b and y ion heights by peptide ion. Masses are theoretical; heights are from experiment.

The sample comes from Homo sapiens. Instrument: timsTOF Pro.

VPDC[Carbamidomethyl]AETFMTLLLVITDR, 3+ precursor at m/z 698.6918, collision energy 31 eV
603.35 100 y5
716.43 73 y6
773.31 49 b7

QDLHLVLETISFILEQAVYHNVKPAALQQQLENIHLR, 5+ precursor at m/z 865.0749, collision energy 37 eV
247.62 64 b4++
357.18 29 b3
425.26 33 y3
447.76 35 y7++
474.76 72 b8++
494.24 27 b4
511.79 41 y8++
525.28 90 b9++
538.35 30 y4
575.82 38 y9++
581.83 37 b10++
607.32 100 b5
625.34 25 b11++
652.39 41 y5
696.39 25 y11++
698.88 56 b12++
706.39 30 b6
731.91 33 y12++
767.43 62 y13++
781.43 34 y6
811.96 38 b14++
815.95 33 y14++
819.47 54 b7
894.52 18 y7
929.54 52 y16++
948.51 21 b8
986.56 40 y17++
1022.57 25 y8
1025.56 92 b18++
1049.56 32 b9
1136.62 38 y19++
1150.63 4 y9
1162.65 15 b10
1221.67 39 y21++
1249.68 29 b11
1278.69 40 y10
1396.75 30 b12

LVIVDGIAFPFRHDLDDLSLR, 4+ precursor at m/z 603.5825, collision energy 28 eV
375.24 43 y3
425.31 43 b4
488.32 51 y4
718.37 40 y6
742.39 82 y12++
815.92 55 y13++
851.44 46 y14++
936.49 100 y16++
994.01 52 y17++

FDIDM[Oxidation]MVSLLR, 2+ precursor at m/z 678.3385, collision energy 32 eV
263.10 86 b2
288.20 61 y2
488.32 7 y4
587.39 100 y5
638.25 73 b5
718.43 58 y6
865.46 17 y7
868.36 54 b7
980.49 58 y8

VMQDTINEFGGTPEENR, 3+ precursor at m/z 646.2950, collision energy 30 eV
430.20 43 y8++
474.20 100 b4
547.25 48 y4
568.25 58 y10++
575.25 45 b5
625.28 57 y11++
732.34 58 y13++
745.35 54 y6
789.86 53 y14++
802.38 32 b7
1135.50 43 y10
1135.51 24 b10

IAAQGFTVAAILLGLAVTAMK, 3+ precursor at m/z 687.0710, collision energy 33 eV
549.31 77 y5
620.34 38 y6
733.43 53 y7
788.43 100 b8
790.45 73 y8
903.53 79 y9
930.50 63 b10
1016.62 44 y10
1043.59 27 b11

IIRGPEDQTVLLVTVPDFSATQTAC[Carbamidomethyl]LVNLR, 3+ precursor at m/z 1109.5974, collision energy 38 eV
288.20 30 y2
402.25 54 y3
501.31 98 y4
611.84 60 b11++
614.40 54 y5
668.39 100 b12++
717.92 6 b13++
768.44 51 b14++
774.43 57 y6
817.98 84 b15++
845.47 37 y7
846.92 34 y15++
896.46 73 y16++
946.98 50 y17++
996.51 43 y18++
1109.59 77 b10
1109.60 89 y20++
1222.68 25 b11
1241.66 67 b23++
1335.76 6 b12
1413.74 94 b26++
1520.29 37 b28++

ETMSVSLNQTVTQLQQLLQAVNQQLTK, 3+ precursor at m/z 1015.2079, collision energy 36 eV
248.16 34 y2
361.24 19 y3
362.14 16 b3
449.17 34 b4
489.30 33 y4
515.29 39 y9++
548.24 29 b5
617.36 33 y5
635.27 23 b6
692.40 32 y12++
731.40 100 y6
756.43 24 y13++
830.47 12 y7
862.40 52 b8
877.00 35 y15++
901.51 23 y8
927.53 38 y16++
1029.57 29 y9
1091.50 36 b10
1142.65 33 y10
1148.63 49 y20++
1190.57 18 b11
1255.74 30 y11
1341.74 17 y24++

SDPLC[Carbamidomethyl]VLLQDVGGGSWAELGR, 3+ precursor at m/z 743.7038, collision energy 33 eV
345.22 52 y3
366.20 73 y6++
413.20 100 b4
474.27 35 y4
495.24 63 y10++
544.78 57 y11++
545.30 48 y5
573.23 30 b5
602.29 67 y12++
666.32 45 y13++
672.30 57 b6
722.86 64 y14++
731.38 45 y6
779.40 57 y15++
785.39 62 b7
818.42 27 y7
875.44 42 y8
898.47 59 b8
932.46 48 y9
989.48 78 y10
1026.53 31 b9
1088.55 35 y11
1141.56 40 b10
1203.58 23 y12